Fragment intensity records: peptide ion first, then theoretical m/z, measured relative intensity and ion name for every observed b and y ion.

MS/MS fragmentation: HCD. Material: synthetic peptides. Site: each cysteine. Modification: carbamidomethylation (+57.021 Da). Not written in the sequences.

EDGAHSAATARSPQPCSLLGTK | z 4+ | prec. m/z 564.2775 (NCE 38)
147.113 (67) = y(1)+
248.160 (40) = y(2)+
305.182 (95) = y(3)+
418.266 (90) = y(4)+
438.236 (64) = y(8)++
510.194 (6) = b(5)+
531.350 (30) = y(5)+
534.247 (8) = b(11)++
577.763 (7) = b(12)++
618.382 (100) = y(6)+
626.289 (61) = b(13)++
627.992 (9) = y(18)+++
670.678 (7) = y(20)+++
690.319 (22) = b(14)++
707.877 (16) = y(13)++
758.401 (23) = y(14)++
778.413 (50) = y(7)+
793.920 (11) = y(15)++
829.438 (12) = y(16)++
872.954 (17) = y(17)++
875.466 (92) = y(8)+

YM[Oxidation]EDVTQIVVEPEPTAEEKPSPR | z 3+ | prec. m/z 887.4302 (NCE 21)
311.106 (42) = b(2)+
440.149 (12) = b(3)+
456.257 (7) = y(4)+
555.176 (13) = b(4)+
556.291 (27) = y(10)++
584.352 (5) = y(5)+
654.244 (30) = b(5)+
669.338 (92) = y(12)++
733.860 (43) = y(13)++
755.292 (10) = b(6)+
783.394 (58) = y(14)++
832.928 (99) = y(15)++
883.350 (20) = b(7)+
889.470 (71) = y(16)++
953.499 (37) = y(17)++
996.434 (30) = b(8)+
1004.023 (83) = y(18)++
1053.557 (16) = y(19)++
1095.503 (20) = b(9)+
1111.071 (26) = y(20)++
1111.574 (36) = y(10)+
1175.592 (100) = y(21)++
1194.571 (12) = b(10)+
1323.614 (9) = b(11)+
1337.670 (27) = y(12)+
1466.712 (11) = y(13)+

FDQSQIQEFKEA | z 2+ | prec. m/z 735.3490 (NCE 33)
219.098 (9) = y(2)+
263.103 (70) = b(2)+
347.193 (100) = y(3)+
376.185 (2) = y(6)++
391.161 (59) = b(3)+
478.193 (27) = b(4)+
494.261 (51) = y(4)+
604.301 (4) = y(10)++
606.252 (22) = b(5)+
623.304 (36) = y(5)+
626.304 (5) = b(10)++
719.336 (13) = b(6)+
751.362 (38) = y(6)+
847.394 (5) = b(7)+
864.446 (38) = y(7)+
992.505 (16) = y(8)+
1079.537 (44) = y(9)+
1207.595 (9) = y(10)+
1322.622 (13) = y(11)+

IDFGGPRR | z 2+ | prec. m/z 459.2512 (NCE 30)
175.119 (9) = y(1)+
229.118 (7) = b(2)+
243.151 (1) = y(4)++
271.662 (2) = y(5)++
345.196 (100) = y(6)++
376.187 (1) = b(3)+
402.709 (7) = y(7)++
428.273 (1) = y(3)+
485.294 (1) = y(4)+
542.316 (3) = y(5)+
689.384 (3) = y(6)+
743.383 (3) = b(7)+
804.411 (4) = y(7)+

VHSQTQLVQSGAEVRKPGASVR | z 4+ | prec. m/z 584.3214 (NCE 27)
175.119 (2) = y(1)+
237.135 (4) = b(2)+
293.669 (2) = y(6)++
324.167 (1) = b(3)+
341.169 (8) = b(6)++
397.711 (15) = b(7)++
438.581 (6) = y(13)+++
447.246 (7) = b(8)++
452.225 (1) = b(4)+
481.267 (7) = y(14)+++
485.301 (5) = y(9)++
511.275 (3) = b(9)++
514.290 (4) = y(15)+++
549.823 (2) = y(10)++
553.273 (4) = b(5)+
554.791 (2) = b(10)++
585.341 (4) = y(11)++
586.331 (3) = y(6)+
613.852 (31) = y(12)++
628.353 (2) = y(18)+++
657.368 (63) = y(13)++
681.331 (21) = b(6)+
700.050 (6) = y(20)+++
721.397 (100) = y(14)++
732.876 (1) = b(14)++
770.931 (26) = y(15)++
794.416 (32) = b(7)+
827.473 (11) = y(16)++
893.484 (13) = b(8)+
942.026 (2) = y(18)++
1021.543 (2) = b(9)+

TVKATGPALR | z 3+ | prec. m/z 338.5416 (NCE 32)
175.119 (100) = y(1)+
201.123 (4) = b(2)+
228.650 (16) = y(4)++
288.203 (25) = y(2)+
359.240 (93) = y(3)+
456.293 (31) = y(4)+
513.314 (23) = y(5)+
558.325 (8) = b(6)+
614.362 (27) = y(6)+
685.399 (32) = y(7)+

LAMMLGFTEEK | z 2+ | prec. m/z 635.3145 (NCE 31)
147.113 (7) = y(1)+
185.128 (52) = b(2)+
276.155 (8) = y(2)+
316.169 (36) = b(3)+
405.198 (8) = y(3)+
447.209 (9) = b(4)+
506.246 (20) = y(4)+
543.254 (3) = y(9)++
560.294 (2) = b(5)+
653.314 (12) = y(5)+
710.336 (100) = y(6)+
823.420 (94) = y(7)+
954.460 (67) = y(8)+
994.474 (2) = b(9)+
1085.501 (57) = y(9)+
1156.538 (27) = y(10)+

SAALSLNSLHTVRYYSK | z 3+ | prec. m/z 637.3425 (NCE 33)
147.113 (7) = y(1)+
159.076 (80) = b(2)+
199.108 (2) = y(3)++
230.114 (70) = b(3)+
234.145 (11) = y(2)+
343.198 (6) = b(4)+
397.208 (5) = y(3)+
430.230 (2) = b(5)+
458.748 (1) = y(7)++
527.277 (10) = y(8)++
560.271 (4) = y(4)+
583.819 (3) = y(9)++
627.336 (11) = y(10)++
657.357 (1) = b(7)+
684.357 (30) = y(11)++
716.373 (9) = y(5)+
740.899 (25) = y(12)++
784.415 (100) = y(13)++
815.441 (5) = y(6)+
840.957 (34) = y(14)++
876.476 (37) = y(15)++
911.994 (2) = y(16)++
916.489 (15) = y(7)+
1053.548 (19) = y(8)+
1166.632 (4) = y(9)+
1253.664 (5) = y(10)+
1367.707 (4) = y(11)+

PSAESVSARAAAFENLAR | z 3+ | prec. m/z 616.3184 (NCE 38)
175.119 (31) = y(1)+
185.092 (19) = b(2)+
246.156 (2) = y(2)+
256.129 (6) = b(3)+
359.240 (2) = y(3)+
385.172 (3) = b(4)+
473.283 (11) = y(4)+
559.807 (2) = y(10)++
595.325 (4) = y(11)++
602.326 (5) = y(5)+
638.841 (8) = y(12)++
688.376 (10) = y(13)++
731.892 (38) = y(14)++
749.394 (6) = y(6)+
796.413 (23) = y(15)++
820.431 (8) = y(7)+
831.932 (46) = y(16)++
875.448 (100) = y(17)++
891.468 (8) = y(8)+
962.505 (10) = y(9)+
1118.607 (3) = y(10)+

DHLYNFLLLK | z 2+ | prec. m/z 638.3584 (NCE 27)
147.113 (17) = y(1)+
253.093 (100) = b(2)+
260.197 (20) = y(2)+
366.177 (49) = b(3)+
373.281 (10) = y(3)+
395.680 (2) = b(6)++
452.222 (6) = b(7)++
486.365 (4) = y(4)+
508.764 (3) = b(8)++
529.241 (6) = b(4)+
580.845 (32) = y(9)++
633.433 (4) = y(5)+
643.283 (4) = b(5)+
747.476 (15) = y(6)+
790.352 (10) = b(6)+
903.436 (17) = b(7)+
910.540 (70) = y(7)+
1016.520 (21) = b(8)+
1023.624 (60) = y(8)+
1129.604 (7) = b(9)+

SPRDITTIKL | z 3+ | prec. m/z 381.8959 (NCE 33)
132.102 (5) = y(1)+
171.100 (1) = b(3)++
185.092 (8) = b(2)+
187.144 (12) = y(3)++
228.614 (32) = b(4)++
237.668 (1) = y(4)++
260.197 (67) = y(2)+
285.156 (1) = b(5)++
288.192 (1) = y(5)++
335.680 (2) = b(6)++
341.193 (6) = b(3)+
373.281 (11) = y(3)+
456.220 (100) = b(4)+
474.329 (14) = y(4)+
506.793 (1) = b(9)++
528.824 (1) = y(9)++
569.304 (29) = b(5)+
575.376 (7) = y(5)+
670.352 (3) = b(6)+
771.400 (3) = b(7)+

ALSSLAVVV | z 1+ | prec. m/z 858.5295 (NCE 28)
185.128 (7) = b(2)+
217.155 (8) = y(2)+
272.160 (18) = b(3)+
316.223 (1) = y(3)+
359.193 (35) = b(4)+
387.260 (2) = y(4)+
472.277 (29) = b(5)+
543.314 (100) = b(6)+
642.382 (91) = b(7)+
741.451 (21) = b(8)+